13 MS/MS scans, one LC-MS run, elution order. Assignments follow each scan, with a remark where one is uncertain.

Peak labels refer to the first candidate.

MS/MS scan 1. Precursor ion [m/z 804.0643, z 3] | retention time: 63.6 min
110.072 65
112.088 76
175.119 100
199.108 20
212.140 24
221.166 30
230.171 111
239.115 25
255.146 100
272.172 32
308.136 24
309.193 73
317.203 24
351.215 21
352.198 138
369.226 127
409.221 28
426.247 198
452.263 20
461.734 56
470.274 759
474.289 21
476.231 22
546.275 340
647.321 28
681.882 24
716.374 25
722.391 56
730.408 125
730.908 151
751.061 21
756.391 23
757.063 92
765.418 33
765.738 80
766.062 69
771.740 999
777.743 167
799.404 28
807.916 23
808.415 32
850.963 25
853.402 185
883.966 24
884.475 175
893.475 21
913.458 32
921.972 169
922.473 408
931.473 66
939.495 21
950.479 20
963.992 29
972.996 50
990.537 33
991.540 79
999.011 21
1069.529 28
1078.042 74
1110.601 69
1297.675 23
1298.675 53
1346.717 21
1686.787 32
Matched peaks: imm H = 110.072 | imm R-NH3 = 112.088 | y1+ = 175.119 | int(TP) = 199.108 | cleaved tag = 230.171 | int(TH) = 239.115 | y2-NH3+ = 255.146 | y2+ = 272.172 | b1+ = 317.203 | y3-H2O+ = 351.215 | y3-NH3+ = 352.198 | y3+ = 369.226 | y4-H2O+ = 452.263 | y9-NH3++ = 461.734 | y4+ = 470.274 | b4+ = 546.275 | b5+ = 647.321 | y13++ = 681.882 | y14++ = 730.408 | y14++ isotope = 730.908 | b15-H3PO4++ = 807.916 | b15-H3PO4++ isotope = 808.415 | b7-H3PO4+ = 853.402 | y17-H3PO4++ = 883.966 | b17-H3PO4++ = 921.972 | y9-NH3+ = 922.473 | y9+ = 939.495
Suggested sequence: [TMT6plex]-SGGDTHS[Phospho]PPRGLGPSIDTPPR
Posterior probability: 98%
Formula: C96[13C]4H162N30[15N]O36P | Mass error: +2.9 ppm | Intensity explained: 53% | Cleavages seen: 10 of 20 | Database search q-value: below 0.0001 | Taxon: Mus musculus

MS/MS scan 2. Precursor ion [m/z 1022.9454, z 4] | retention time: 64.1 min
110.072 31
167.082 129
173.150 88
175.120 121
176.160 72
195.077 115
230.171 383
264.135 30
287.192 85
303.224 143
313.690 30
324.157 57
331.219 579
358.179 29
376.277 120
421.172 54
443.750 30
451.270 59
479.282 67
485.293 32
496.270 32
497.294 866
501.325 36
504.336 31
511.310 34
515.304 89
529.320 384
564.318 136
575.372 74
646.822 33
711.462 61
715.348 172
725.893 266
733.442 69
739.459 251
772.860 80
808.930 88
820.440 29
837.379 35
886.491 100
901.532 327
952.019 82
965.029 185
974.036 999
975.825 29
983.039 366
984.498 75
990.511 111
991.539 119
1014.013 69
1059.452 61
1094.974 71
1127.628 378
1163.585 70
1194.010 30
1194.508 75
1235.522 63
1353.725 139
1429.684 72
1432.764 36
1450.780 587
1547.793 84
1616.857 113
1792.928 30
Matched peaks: imm H = 110.072 | y1+ = 175.120 | cleaved tag = 230.171 | a1+ = 303.224 | b1+ = 331.219 | int(PLM[Oxidation]) = 358.179 | y5-H2O++ = 443.750 | y6++ = 496.270 | a3+ = 501.325 | b3-H2O+ = 511.310 | b3+ = 529.320 | y9++ = 646.822 | a5+ = 711.462 | y10++ = 715.348 | b5+ = 739.459 | y11++ = 772.860 | y12++ = 837.379 | b6+ = 886.491 | y6+ = 991.539 | y16++ = 1059.452 | y17++ = 1094.974 | y8+ = 1163.585 | y19-H3PO4++ = 1194.010 | y19-H3PO4++ isotope = 1194.508 | y10+ = 1429.684
Suggested sequence: [TMT6plex]-TPTPLM[Oxidation]ANDSTETS[Phospho]EAGEEEEDHEGDSENK[TMT6plex]ER
Posterior probability: 55%
Other contenders: [TMT6plex]-TPTPLM[Oxidation]ANDS[Phospho]TETSEAGEEEEDHEGDSENK[TMT6plex]ER (prob. 15%); [TMT6plex]-TPTPLM[Oxidation]ANDST[Phospho]ETSEAGEEEEDHEGDSENK[TMT6plex]ER (prob. 10%); [TMT6plex]-TPTPLM[Oxidation]ANDSTET[Phospho]SEAGEEEEDHEGDSENK[TMT6plex]ER (prob. 10%)

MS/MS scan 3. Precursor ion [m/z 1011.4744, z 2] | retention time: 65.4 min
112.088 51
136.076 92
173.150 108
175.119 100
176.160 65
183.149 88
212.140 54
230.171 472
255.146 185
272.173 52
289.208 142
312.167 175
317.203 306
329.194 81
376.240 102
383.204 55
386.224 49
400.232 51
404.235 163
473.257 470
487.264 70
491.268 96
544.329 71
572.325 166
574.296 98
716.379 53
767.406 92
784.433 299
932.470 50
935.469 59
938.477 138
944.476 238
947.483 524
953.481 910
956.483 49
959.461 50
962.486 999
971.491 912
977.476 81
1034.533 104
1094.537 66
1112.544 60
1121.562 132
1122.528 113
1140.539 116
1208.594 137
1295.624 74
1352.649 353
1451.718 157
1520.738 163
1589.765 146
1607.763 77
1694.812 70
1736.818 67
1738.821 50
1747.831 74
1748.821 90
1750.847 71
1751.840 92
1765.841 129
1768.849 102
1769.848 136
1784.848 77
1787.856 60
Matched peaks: imm R-NH3 = 112.088 | imm Y = 136.076 | y1+ = 175.119 | cleaved tag = 230.171 | y2-NH3+ = 255.146 | y2+ = 272.173 | a1+ = 289.208 | y3-NH3+ = 312.167 | b1+ = 317.203 | y3+ = 329.194 | a2+ = 376.240 | y4-NH3+ = 383.204 | b2-H2O+ = 386.224 | y4+ = 400.232 | b2+ = 404.235 | b3-H3PO4+ = 473.257 | y5+ = 487.264 | b4-H3PO4+ = 572.325 | y6+ = 574.296 | b6-H3PO4+ = 716.379 | y8-NH3+ = 767.406 | y8+ = 784.433 | p-H3PO4++ = 962.486 | b9-H3PO4+ = 977.476 | y10+ = 1034.533 | y11+ = 1121.562 | b10-H3PO4+ = 1140.539 | y12+ = 1208.594 | y13+ = 1295.624 | y14+ = 1352.649 | y15+ = 1451.718 | y16-H3PO4+ = 1520.738 | y17-H3PO4+ = 1607.763
Suggested sequence: [TMT6plex]-SSS[Phospho]VGSSSSYPISSAGPR
Posterior probability: 98%
Formula: C78[13C]4H134N22[15N]O34P | Mass error: +1.8 ppm | Intensity explained: 54% | Cleavages seen: 15 of 17 | Taxon: Mus musculus

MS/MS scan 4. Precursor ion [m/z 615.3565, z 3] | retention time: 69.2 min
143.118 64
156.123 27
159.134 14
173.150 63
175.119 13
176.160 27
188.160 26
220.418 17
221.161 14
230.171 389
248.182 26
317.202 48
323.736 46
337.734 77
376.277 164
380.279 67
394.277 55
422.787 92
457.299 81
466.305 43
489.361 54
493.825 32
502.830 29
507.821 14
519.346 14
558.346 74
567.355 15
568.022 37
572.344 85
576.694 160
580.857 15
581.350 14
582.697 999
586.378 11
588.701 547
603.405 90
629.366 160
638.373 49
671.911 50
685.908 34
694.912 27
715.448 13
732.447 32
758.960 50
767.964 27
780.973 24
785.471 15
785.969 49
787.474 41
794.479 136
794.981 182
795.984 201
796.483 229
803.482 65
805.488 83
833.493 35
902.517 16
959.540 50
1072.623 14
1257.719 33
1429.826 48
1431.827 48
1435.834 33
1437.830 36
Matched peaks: cleaved tag = 230.171 | b1+ = 317.202 | b2++ = 337.734 | y1+ = 376.277 | b3++ = 394.277 | b4++ = 422.787 | b5-H3PO4++ = 457.299 | y2+ = 489.361 | b6-H3PO4++ = 507.821 | b7-H3PO4++ = 572.344 | p-H3PO4+++ = 582.697 | y3-NH3+ = 586.378 | y3+ = 603.405 | b8-H3PO4++ = 629.366 | b9-H3PO4++ = 685.908 | y9-H3PO4++ = 715.448 | y4+ = 732.447 | y5+ = 833.493 | y6-H3PO4+ = 902.517 | y7-H3PO4+ = 959.540 | y8-H3PO4+ = 1072.623 | b8-H3PO4+ = 1257.719
Suggested sequence: [TMT6plex]-SK[TMT6plex]IGS[Phospho]TENLK[TMT6plex]
Posterior probability: 95%
Formula: C69[13C]12H142N16[15N]3O26P | Mass error: +2.8 ppm | Intensity explained: 48% | Cleavages seen: 9 of 9 | Taxon: Mus musculus

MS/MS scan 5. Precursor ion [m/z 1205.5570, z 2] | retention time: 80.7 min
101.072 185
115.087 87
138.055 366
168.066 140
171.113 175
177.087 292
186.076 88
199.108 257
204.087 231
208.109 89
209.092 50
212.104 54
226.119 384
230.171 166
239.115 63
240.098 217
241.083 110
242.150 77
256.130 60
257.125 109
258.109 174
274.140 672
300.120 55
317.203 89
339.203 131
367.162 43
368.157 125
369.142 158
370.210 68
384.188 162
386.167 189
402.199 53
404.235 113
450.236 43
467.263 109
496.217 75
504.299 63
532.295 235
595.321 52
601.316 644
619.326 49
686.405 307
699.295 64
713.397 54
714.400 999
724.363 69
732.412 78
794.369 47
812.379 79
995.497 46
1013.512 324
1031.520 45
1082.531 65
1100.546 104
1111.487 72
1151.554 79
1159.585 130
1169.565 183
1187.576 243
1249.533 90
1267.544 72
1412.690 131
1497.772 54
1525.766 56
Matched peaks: imm Q = 101.072 | int(PT-CO) = 171.113 | y2+ = 177.087 | int(PT) = 199.108 | int(PQ) = 226.119 | cleaved tag = 230.171 | int(QE-H2O) = 240.098 | int(QL) = 242.150 | y3-H2O+ = 256.130 | int(QQ) = 257.125 | int(QE) = 258.109 | y3+ = 274.140 | int(PSD) = 300.120 | b1+ = 317.203 | int(PQL) = 339.203 | int(QQE-H2O) = 368.157 | int(QLQ) = 370.210 | y4-H2O+ = 384.188 | int(QQE) = 386.167 | y4+ = 402.199 | b2+ = 404.235 | int(PQLQ) = 467.263 | a3+ = 504.299 | b3+ = 532.295 | int(PQLQQ) = 595.321 | b4-H2O+ = 601.316 | b4+ = 619.326 | b5-H2O+ = 714.400 | int(PQLQQE) = 724.363 | b5+ = 732.412 | b8-H2O+ = 1013.512 | b8+ = 1031.520 | b9-H2O+ = 1100.546 | b10-H3PO4+ = 1187.576 | b10-H2O+ = 1267.544 | b12-H3PO4+ = 1412.690 | b13-H3PO4+ = 1525.766
Suggested sequence: [TMT6plex]-SSQSLPSDSS[Phospho]PQLQQEQPTG
Posterior probability: 45%
Other contenders: [TMT6plex]-SSQSLPS[Phospho]DSSPQLQQEQPTG (prob. 20%); [TMT6plex]-SSQS[Phospho]LPSDSSPQLQQEQPTG (prob. 15%); [TMT6plex]-SSQSLPSDS[Phospho]SPQLQQEQPTG (prob. 15%)
Taxon: Mus musculus

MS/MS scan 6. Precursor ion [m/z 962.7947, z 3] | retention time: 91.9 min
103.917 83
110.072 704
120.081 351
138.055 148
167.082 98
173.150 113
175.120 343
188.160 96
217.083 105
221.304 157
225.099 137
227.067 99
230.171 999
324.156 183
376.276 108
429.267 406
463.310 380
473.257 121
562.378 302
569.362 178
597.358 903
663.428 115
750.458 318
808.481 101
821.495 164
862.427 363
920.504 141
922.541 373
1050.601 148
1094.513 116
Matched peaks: imm H = 110.072 | imm F = 120.081 | cleaved tag = 230.171 | y1+ = 376.276 | y2+ = 463.310 | b3-H3PO4+ = 473.257 | y3+ = 562.378 | y4+ = 663.428 | y5+ = 750.458 | y6+ = 821.495 | y7+ = 922.541 | y8+ = 1050.601
Suggested sequence: [TMT6plex]-S[Phospho]SSADFGTFSTSQSHQTASTVSK[TMT6plex]
Posterior probability: 25%
Other contenders: [TMT6plex]-SSS[Phospho]ADFGTFSTSQSHQTASTVSK[TMT6plex] (prob. 25%); [TMT6plex]-SS[Phospho]SADFGTFSTSQSHQTASTVSK[TMT6plex] (prob. 15%); [TMT6plex]-SSSADFGT[Phospho]FSTSQSHQTASTVSK[TMT6plex] (prob. 5%)

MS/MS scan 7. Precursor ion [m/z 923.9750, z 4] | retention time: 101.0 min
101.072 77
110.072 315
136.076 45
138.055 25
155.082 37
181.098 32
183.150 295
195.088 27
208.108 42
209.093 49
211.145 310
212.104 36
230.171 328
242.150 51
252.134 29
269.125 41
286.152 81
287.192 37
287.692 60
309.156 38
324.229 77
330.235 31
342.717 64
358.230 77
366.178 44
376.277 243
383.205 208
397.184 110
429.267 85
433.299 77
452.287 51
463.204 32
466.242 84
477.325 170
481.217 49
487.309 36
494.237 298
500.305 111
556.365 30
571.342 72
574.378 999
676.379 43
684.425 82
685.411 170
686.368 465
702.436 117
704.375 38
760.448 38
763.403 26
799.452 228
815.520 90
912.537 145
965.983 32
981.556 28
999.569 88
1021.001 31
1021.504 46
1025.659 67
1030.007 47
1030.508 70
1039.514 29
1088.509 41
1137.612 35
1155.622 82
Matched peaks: imm Q = 101.072 | imm H = 110.072 | int(PG) = 155.082 | int(PL-CO) = 183.150 | int(HG) = 195.088 | int(PL) = 211.145 | int(PGG) = 212.104 | cleaved tag = 230.171 | int(LQ) = 242.150 | int(PPG) = 252.134 | int(PGGG) = 269.125 | b1+ = 287.192 | y3++ = 287.692 | int(PPGG) = 309.156 | int(PLL) = 324.229 | a2+ = 330.235 | y4-H2O++ = 342.717 | b2+ = 358.230 | int(PPGGG) = 366.178 | y1+ = 376.277 | int(PGGGQ) = 397.184 | b3+ = 429.267 | int(QPLL) = 452.287 | y2+ = 477.325 | int(PPGGGQ) = 494.237 | b4+ = 500.305 | y3-H2O+ = 556.365 | b5+ = 571.342 | y3+ = 574.378 | y4-H2O+ = 684.425 | y4-NH3+ = 685.411 | b6+ = 686.368 | y4+ = 702.436 | b7+ = 799.452 | y5+ = 815.520 | b8+ = 912.537 | b9-H2O+ = 981.556 | b9+ = 999.569 | y7+ = 1025.659 | b11-H3PO4+ = 1155.622
Suggested sequence: [TMT6plex]-GAAAADLLSSS[Phospho]PESQHGGTQPPGGGQPLLQPTK[TMT6plex]
Posterior probability: 70%
Other contenders: [TMT6plex]-GAAAADLLSS[Phospho]SPESQHGGTQPPGGGQPLLQPTK[TMT6plex] (prob. 15%); [TMT6plex]-GAAAADLLSSSPES[Phospho]QHGGTQPPGGGQPLLQPTK[TMT6plex] (prob. 5%); [TMT6plex]-GAAAADLLSSSPESQHGGT[Phospho]QPPGGGQPLLQPTK[TMT6plex] (prob. 5%)
Taxon: Mus musculus

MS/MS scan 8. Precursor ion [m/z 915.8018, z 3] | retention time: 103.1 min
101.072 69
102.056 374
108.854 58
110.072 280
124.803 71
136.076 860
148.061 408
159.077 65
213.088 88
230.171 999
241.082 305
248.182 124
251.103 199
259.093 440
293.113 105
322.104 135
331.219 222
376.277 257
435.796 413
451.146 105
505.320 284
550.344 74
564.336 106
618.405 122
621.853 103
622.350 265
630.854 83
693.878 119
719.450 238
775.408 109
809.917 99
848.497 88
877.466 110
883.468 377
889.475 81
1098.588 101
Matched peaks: imm E = 102.056 | imm Y = 136.076 | cleaved tag = 230.171 | b1+ = 331.219 | y1+ = 376.277 | b4-H3PO4++ = 435.796 | y2+ = 505.320 | b6-H3PO4++ = 564.336 | y3+ = 618.405 | b7-H3PO4++ = 621.853 | b9-H3PO4++ = 693.878 | y4+ = 719.450 | b10-H3PO4++ = 775.408 | y5+ = 848.497 | y7+ = 1098.588
Suggested sequence: [TMT6plex]-TIK[TMT6plex]S[Phospho]PC[Carbamidomethyl]DSGYSYETIEK[TMT6plex]
Posterior probability: 99%
Formula: C109[13C]12H193N23[15N]3O41PS | Mass error: +9.0 ppm | Intensity explained: 55% | Cleavages seen: 7 of 16 | Taxon: Mus musculus

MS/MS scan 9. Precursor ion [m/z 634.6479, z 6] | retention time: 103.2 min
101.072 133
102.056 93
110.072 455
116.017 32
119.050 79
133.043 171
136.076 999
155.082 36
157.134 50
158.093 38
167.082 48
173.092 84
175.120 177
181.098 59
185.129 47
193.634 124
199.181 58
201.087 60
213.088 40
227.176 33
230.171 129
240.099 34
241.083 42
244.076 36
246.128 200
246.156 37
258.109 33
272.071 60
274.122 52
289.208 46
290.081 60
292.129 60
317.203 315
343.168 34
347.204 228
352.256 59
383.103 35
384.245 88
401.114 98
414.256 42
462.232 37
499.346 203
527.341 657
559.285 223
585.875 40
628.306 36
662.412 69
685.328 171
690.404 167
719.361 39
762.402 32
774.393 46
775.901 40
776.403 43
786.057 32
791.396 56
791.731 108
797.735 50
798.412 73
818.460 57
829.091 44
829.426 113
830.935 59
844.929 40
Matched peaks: imm Q = 101.072 | imm E = 102.056 | imm H = 110.072 | imm C(cam) = 133.043 | imm Y = 136.076 | int(PG) = 155.082 | int(LA-CO) = 157.134 | y1-NH3+ = 158.093 | int(TA) = 173.092 | y1+ = 175.120 | int(LA) = 185.129 | int(LL-CO) = 199.181 | int(AE) = 201.087 | int(PD) = 213.088 | int(LL) = 227.176 | cleaved tag = 230.171 | int(QE-H2O) = 240.099 | int(C[Carbamidomethyl]L-CO) = 246.128 | y2+ = 246.156 | int(QE) = 258.109 | int(EC[Carbamidomethyl]-H2O) = 272.071 | int(C[Carbamidomethyl]L) = 274.122 | a1+ = 289.208 | int(EC[Carbamidomethyl]) = 290.081 | int(YQ) = 292.129 | b1+ = 317.203 | y7-H3PO4++ = 343.168 | y3+ = 347.204 | b2+ = 414.256 | y4+ = 462.232 | a3+ = 499.346 | b3+ = 527.341 | y5+ = 559.285 | y6-H3PO4+ = 628.306 | a4+ = 662.412 | y7-H3PO4+ = 685.328 | b4+ = 690.404 | y8-H3PO4+ = 798.412 | b5+ = 818.460
Suggested sequence: [TMT6plex]-SPLYQEC[Carbamidomethyl]LLAEAEGRPLREPGSSHLGS[Phospho]PDTAR
Posterior probability: 90%
Formula: C156[13C]4H258N46[15N]O56PS | Mass error: +2.3 ppm | Intensity explained: 79% | Cleavages seen: 10 of 31 | Taxon: Mus musculus

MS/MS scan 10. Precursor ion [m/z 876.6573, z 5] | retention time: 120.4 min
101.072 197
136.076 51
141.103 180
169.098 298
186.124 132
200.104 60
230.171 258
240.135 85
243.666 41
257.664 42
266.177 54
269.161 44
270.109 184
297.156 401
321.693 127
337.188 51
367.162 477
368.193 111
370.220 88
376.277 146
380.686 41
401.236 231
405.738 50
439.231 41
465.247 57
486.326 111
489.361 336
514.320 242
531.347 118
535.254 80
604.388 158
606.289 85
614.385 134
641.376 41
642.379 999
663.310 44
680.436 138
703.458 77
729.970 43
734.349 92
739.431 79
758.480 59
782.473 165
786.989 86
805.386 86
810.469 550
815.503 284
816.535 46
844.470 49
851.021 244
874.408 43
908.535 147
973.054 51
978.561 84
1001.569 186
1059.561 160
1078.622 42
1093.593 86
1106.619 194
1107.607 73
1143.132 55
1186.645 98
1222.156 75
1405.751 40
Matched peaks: imm Q = 101.072 | int(PA-CO) = 141.103 | int(PA) = 169.098 | int(AQ) = 200.104 | cleaved tag = 230.171 | int(APA) = 240.135 | int(PGD) = 270.109 | int(QPA) = 297.156 | int(PAPA) = 337.188 | int(PPGD) = 367.162 | int(APAQ) = 368.193 | y1+ = 376.277 | b2+ = 401.236 | int(PAAQA) = 439.231 | int(PAPAQ) = 465.247 | a3+ = 486.326 | y2+ = 489.361 | b3+ = 514.320 | int(PPGDPA) = 535.254 | y3+ = 604.388 | a4+ = 614.385 | b4+ = 642.379 | y8++ = 680.436 | y4+ = 703.458 | y9++ = 729.970 | b5+ = 739.431 | y10++ = 758.480 | a6+ = 782.473 | y11++ = 786.989 | b6+ = 810.469 | y12++ = 815.503 | y5+ = 816.535 | y13++ = 851.021 | y14++ = 908.535 | y15++ = 973.054 | b8+ = 978.561 | y16++ = 1001.569 | a9+ = 1078.622 | y18-NH3++ = 1093.593 | b9+ = 1106.619 | y19-NH3++ = 1143.132 | b10-NH3+ = 1186.645
Suggested sequence: [TMT6plex]-GNLQPAPAQPPGDPAAQAS[Phospho]VSNGEDAGGGVGK[TMT6plex]ELVDLK[TMT6plex]
Posterior probability: 55%
Other contenders: [TMT6plex]-GNLQPAPAQPPGDPAAQASVS[Phospho]NGEDAGGGVGK[TMT6plex]ELVDLK[TMT6plex] (prob. 45%)
Taxon: Mus musculus

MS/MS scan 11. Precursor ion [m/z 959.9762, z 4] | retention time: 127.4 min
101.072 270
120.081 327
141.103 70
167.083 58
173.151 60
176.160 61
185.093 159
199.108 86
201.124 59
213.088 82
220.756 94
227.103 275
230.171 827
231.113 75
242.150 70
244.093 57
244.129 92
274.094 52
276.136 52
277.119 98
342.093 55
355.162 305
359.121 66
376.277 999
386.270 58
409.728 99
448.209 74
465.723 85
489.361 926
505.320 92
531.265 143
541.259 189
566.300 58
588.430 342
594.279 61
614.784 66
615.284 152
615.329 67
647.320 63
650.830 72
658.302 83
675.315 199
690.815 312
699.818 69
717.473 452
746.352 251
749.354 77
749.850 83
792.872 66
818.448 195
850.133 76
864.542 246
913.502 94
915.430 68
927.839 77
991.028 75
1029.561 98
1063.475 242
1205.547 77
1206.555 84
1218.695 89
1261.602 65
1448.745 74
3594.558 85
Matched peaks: imm Q = 101.072 | imm F = 120.081 | int(DP-CO) = 185.093 | int(PE-CO) = 199.108 | int(VT) = 201.124 | int(DP) = 213.088 | int(PE) = 227.103 | cleaved tag = 230.171 | int(IQ) = 242.150 | int(QD) = 244.093 | int(QF) = 276.136 | int(FE) = 277.119 | int(PEQ) = 355.162 | int(QDD) = 359.121 | y1+ = 376.277 | b1+ = 386.270 | y2+ = 489.361 | b7-H2O++ = 541.259 | y3+ = 588.430 | b8++ = 614.784 | b3-H2O+ = 615.329 | b9++ = 658.302 | b10-H2O++ = 699.818 | y4+ = 717.473 | b11-H2O++ = 749.354 | b11-NH3++ = 749.850 | b12-H2O++ = 792.872 | y5+ = 864.542 | b15-H2O++ = 915.430 | y8+ = 1218.695 | y10+ = 1448.745
Suggested sequence: [TMT6plex]-RC[Carbamidomethyl]SVTS[Phospho]VESTVSSGTQTAIQDDPEQFEVIK[TMT6plex]
Posterior probability: 40%
Other contenders: [TMT6plex]-RC[Carbamidomethyl]SVT[Phospho]SVESTVSSGTQTAIQDDPEQFEVIK[TMT6plex] (prob. 20%); [TMT6plex]-RC[Carbamidomethyl]S[Phospho]VTSVESTVSSGTQTAIQDDPEQFEVIK[TMT6plex] (prob. 15%); [TMT6plex]-RC[Carbamidomethyl]SVTSVES[Phospho]TVSSGTQTAIQDDPEQFEVIK[TMT6plex] (prob. 5%)
Taxon: Mus musculus

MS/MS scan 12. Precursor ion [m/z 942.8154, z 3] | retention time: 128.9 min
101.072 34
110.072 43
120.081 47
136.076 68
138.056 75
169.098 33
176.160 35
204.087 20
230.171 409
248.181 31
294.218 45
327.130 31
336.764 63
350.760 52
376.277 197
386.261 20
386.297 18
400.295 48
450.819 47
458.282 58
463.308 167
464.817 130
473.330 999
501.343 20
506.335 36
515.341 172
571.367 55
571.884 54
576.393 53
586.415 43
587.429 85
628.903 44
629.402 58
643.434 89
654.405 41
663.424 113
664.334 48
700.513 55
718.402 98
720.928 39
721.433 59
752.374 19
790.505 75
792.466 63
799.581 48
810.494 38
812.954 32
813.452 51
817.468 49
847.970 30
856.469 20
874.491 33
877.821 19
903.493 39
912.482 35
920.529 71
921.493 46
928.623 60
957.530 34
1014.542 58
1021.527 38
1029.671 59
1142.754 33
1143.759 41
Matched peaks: imm F = 120.081 | cleaved tag = 230.171 | b1++ = 294.218 | b2++ = 350.760 | y1+ = 376.277 | b3++ = 400.295 | b4++ = 464.817 | y2+ = 473.330 | b5-H2O++ = 506.335 | b5++ = 515.341 | b6++ = 571.884 | y3+ = 586.415 | b1+ = 587.429 | b7++ = 628.903 | b7++ isotope = 629.402 | y4+ = 643.434 | b2+ = 700.513 | b9-H3PO4++ = 720.928 | b9-H3PO4++ isotope = 721.433 | y5+ = 790.505 | b3+ = 799.581 | b4+ = 928.623 | b5+ = 1029.671 | b6+ = 1142.754 | b6+ isotope = 1143.759
Suggested sequence: [TMT6plex]-K[TMT6plex]IVETINS[Phospho]DSDS[Phospho]EFGIPK[TMT6plex]
Posterior probability: 50%
Other contenders: [TMT6plex]-K[TMT6plex]IVETINS[Phospho]DS[Phospho]DSEFGIPK[TMT6plex] (prob. 45%)
Taxon: Mus musculus

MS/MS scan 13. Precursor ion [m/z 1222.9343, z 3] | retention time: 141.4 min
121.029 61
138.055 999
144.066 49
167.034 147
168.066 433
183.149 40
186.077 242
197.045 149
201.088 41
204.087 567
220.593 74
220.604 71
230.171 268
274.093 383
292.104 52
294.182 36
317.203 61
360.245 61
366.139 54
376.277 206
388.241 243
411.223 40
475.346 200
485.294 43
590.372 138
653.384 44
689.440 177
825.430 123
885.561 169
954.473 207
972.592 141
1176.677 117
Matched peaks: cleaved tag = 230.171 | b1+ = 317.203 | a2+ = 360.245 | y1+ = 376.277 | b2+ = 388.241 | int(EPLA) = 411.223 | y2+ = 475.346 | b3+ = 485.294 | y3+ = 590.372 | b5+ = 653.384 | y4+ = 689.440 | b7+ = 825.430 | y6+ = 885.561 | b8+ = 954.473 | y7+ = 972.592 | y9+ = 1176.677
Suggested sequence: [TMT6plex]-SAPPAGDEPLAETESES[Phospho]EAELAGFSPVVDVK[TMT6plex]
Posterior probability: 35%
Other contenders: [TMT6plex]-SAPPAGDEPLAETES[Phospho]ESEAELAGFSPVVDVK[TMT6plex] (prob. 30%); [TMT6plex]-SAPPAGDEPLAET[Phospho]ESESEAELAGFSPVVDVK[TMT6plex] (prob. 25%)
Taxon: Mus musculus

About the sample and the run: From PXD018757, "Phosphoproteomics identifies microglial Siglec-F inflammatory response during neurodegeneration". This sample is of Mus musculus origin. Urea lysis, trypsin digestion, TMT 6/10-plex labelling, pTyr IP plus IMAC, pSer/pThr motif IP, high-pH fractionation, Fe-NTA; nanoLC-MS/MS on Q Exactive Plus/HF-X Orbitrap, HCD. Protease for the digest: trypsin. Fragmentation was carried out by HCD.